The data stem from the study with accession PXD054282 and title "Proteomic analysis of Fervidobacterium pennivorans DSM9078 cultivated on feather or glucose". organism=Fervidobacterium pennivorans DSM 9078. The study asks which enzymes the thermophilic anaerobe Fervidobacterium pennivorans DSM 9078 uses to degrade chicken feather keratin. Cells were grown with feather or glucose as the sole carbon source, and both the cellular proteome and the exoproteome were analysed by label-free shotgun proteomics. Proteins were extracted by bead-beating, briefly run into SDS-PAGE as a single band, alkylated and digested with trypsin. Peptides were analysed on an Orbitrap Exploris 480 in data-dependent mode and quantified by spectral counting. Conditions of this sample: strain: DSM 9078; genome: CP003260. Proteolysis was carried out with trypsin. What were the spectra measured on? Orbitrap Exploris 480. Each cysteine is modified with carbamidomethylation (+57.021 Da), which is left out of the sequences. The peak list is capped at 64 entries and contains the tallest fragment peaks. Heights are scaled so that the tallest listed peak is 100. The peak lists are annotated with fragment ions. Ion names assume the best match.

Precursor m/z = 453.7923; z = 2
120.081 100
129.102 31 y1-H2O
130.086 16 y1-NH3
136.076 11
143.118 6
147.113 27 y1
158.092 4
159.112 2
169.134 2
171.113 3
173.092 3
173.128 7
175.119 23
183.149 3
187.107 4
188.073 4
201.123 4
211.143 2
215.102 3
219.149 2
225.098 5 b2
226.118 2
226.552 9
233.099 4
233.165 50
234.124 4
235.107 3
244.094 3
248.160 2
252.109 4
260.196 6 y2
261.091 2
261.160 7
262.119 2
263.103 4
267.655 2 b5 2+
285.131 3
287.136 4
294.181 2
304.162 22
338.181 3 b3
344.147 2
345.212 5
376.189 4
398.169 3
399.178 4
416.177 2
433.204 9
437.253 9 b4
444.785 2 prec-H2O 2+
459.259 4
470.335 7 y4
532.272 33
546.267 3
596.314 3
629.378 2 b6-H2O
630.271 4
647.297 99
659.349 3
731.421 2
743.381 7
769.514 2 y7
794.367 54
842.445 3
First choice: HSIVPLLK (prob. 0.90)
Elemental formula: C43H75N11O10
Explained intensity: 17%
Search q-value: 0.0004
Source protein: tRNA(Ile)-lysidine synthase (tilS, H9UAJ6)
Protein positions: 214-221
Protein's organism: Fervidobacterium pennivorans
Measured neutral mass: 905.570 Da
Residues whose order the peaks leave open: none